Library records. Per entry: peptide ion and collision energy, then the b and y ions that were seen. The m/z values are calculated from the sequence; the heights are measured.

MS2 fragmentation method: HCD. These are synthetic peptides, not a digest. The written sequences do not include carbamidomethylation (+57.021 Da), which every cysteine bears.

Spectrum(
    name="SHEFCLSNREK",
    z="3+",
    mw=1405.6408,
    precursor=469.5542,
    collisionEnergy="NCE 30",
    peaks=[
    (147.1128, 10, "y1+"),
    (225.0982, 79, "b2+"),
    (273.6534, 3, "y4++"),
    (317.1694, 10, "y5++"),
    (331.1236, 6, "b5++"),
    (354.1408, 28, "b3+"),
    (373.7114, 6, "y6++"),
    (431.1816, 7, "b7++"),
    (432.2565, 5, "y3+"),
    (453.7267, 17, "y7++"),
    (501.2092, 24, "b4+"),
    (527.2609, 22, "y8++"),
    (546.2994, 35, "y4+"),
    (566.2537, 5, "b9++"),
    (591.7822, 83, "y9++"),
    (630.7750, 9, "b10++"),
    (633.3315, 100, "y5+"),
    (660.3117, 5, "y10++"),
    (661.2399, 41, "b5+"),
    (746.4155, 31, "y6+"),
    (774.3239, 6, "b6+"),
    (906.4462, 15, "y7+")
]
)

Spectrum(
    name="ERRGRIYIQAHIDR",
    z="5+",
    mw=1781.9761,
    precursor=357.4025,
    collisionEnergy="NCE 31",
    peaks=[
    (175.1190, 69, "y1+"),
    (202.1186, 4, "y3++"),
    (219.1297, 2, "b5+++"),
    (221.6297, 2, "b3++"),
    (256.8244, 1, "b6+++"),
    (270.6481, 25, "y4++"),
    (286.1510, 2, "b2+"),
    (290.1459, 57, "y2+"),
    (306.1666, 6, "y5++"),
    (311.1789, 11, "b7+++"),
    (328.1910, 4, "b5++"),
    (348.8736, 13, "b8+++"),
    (370.1959, 3, "y6++"),
    (384.7330, 1, "b6++"),
    (391.5598, 73, "b9+++"),
    (403.2299, 100, "y3+"),
    (415.2388, 16, "b10+++"),
    (426.7379, 4, "y7++"),
    (442.2521, 15, "b3+"),
    (460.9251, 2, "b11+++"),
    (466.2647, 11, "b7++"),
    (499.2736, 2, "b4+"),
    (508.2696, 1, "y8++"),
    (522.8067, 26, "b8++"),
    (540.2889, 18, "y4+"),
    (586.8360, 30, "b9++"),
    (611.3260, 8, "y5+"),
    (622.3546, 11, "b10++"),
    (739.3846, 2, "y6+"),
    (852.4686, 1, "y7+")
]
)

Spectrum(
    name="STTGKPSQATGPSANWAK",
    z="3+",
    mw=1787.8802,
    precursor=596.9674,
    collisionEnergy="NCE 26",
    peaks=[
    (147.1128, 16, "y1+"),
    (189.0870, 58, "b2+"),
    (218.1499, 6, "y2+"),
    (330.1716, 2, "b7++"),
    (387.2007, 95, "y7++"),
    (394.2009, 9, "b8++"),
    (404.2292, 5, "y3+"),
    (415.7114, 43, "y8++"),
    (429.7194, 13, "b9++"),
    (466.2352, 28, "y9++"),
    (475.2511, 7, "b5+"),
    (480.2433, 12, "b10++"),
    (501.7538, 5, "y10++"),
    (508.7540, 7, "b11++"),
    (518.2722, 7, "y4+"),
    (565.7831, 4, "y11++"),
    (589.3093, 9, "y5+"),
    (657.8255, 13, "y13++"),
    (659.3359, 4, "b7+"),
    (676.3413, 22, "y6+"),
    (721.8730, 3, "y14++"),
    (750.3837, 20, "y15++"),
    (773.3940, 100, "y7+"),
    (786.3761, 5, "b16++"),
    (787.3945, 16, "b8+"),
    (800.9075, 87, "y16++"),
    (830.4155, 85, "y8+"),
    (858.4316, 23, "b9+"),
    (931.4632, 30, "y9+"),
    (959.4792, 13, "b10+"),
    (1002.5003, 9, "y10+"),
    (1016.5007, 13, "b11+"),
    (1314.6437, 5, "y13+")
]
)

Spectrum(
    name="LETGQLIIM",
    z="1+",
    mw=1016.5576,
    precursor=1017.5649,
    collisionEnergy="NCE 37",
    peaks=[
    (150.0583, 2, "y1+"),
    (243.1339, 100, "b2+"),
    (263.1424, 16, "y2+"),
    (344.1816, 47, "b3+"),
    (401.2031, 16, "b4+"),
    (529.2617, 85, "b5+"),
    (642.3457, 44, "b6+"),
    (755.4298, 4, "b7+")
]
)

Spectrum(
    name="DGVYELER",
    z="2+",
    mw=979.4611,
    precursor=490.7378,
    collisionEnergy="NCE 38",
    peaks=[
    (173.0557, 14, "b2+"),
    (175.1190, 32, "y1+"),
    (272.1241, 10, "b3+"),
    (304.1616, 5, "y2+"),
    (417.2456, 28, "y3+"),
    (546.2882, 36, "y4+"),
    (709.3515, 100, "y5+"),
    (808.4199, 4, "y6+")
]
)

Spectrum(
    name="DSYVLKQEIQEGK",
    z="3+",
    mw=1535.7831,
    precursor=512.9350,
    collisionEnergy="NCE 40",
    peaks=[
    (147.1128, 100, "y1+"),
    (203.0663, 27, "b2+"),
    (204.1343, 47, "y2+"),
    (333.1768, 27, "y3+"),
    (366.1296, 10, "b3+"),
    (461.2354, 20, "y4+"),
    (465.1980, 5, "b4+"),
    (480.2614, 27, "y8++"),
    (536.8035, 14, "y9++"),
    (574.3195, 23, "y5+"),
    (586.3377, 9, "y10++"),
    (667.8694, 4, "y11++"),
    (703.3621, 27, "y6+"),
    (831.4207, 36, "y7+"),
    (834.4356, 4, "b7+"),
    (959.5156, 19, "y8+"),
    (1072.5997, 8, "y9+")
]
)

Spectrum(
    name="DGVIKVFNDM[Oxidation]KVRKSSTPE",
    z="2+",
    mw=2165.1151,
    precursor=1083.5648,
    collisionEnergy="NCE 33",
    peaks=[
    (245.1132, 30, "y2+"),
    (272.1241, 100, "b3+"),
    (346.1609, 8, "y3+"),
    (385.2082, 26, "b4+"),
    (513.3031, 5, "b5+"),
    (612.3715, 44, "b6+"),
    (648.3199, 7, "y6+"),
    (759.4399, 10, "b7+"),
    (804.4210, 14, "y7+"),
    (873.4828, 6, "b8+"),
    (891.4644, 14, "y15++"),
    (903.4894, 10, "y8+"),
    (961.5118, 7, "b17++"),
    (1026.0514, 12, "y18++"),
    (1031.5844, 10, "y9+"),
    (1178.6198, 13, "y10+"),
    (1407.6897, 8, "y12+"),
    (1554.7581, 12, "y13+"),
    (1653.8265, 12, "y14+")
]
)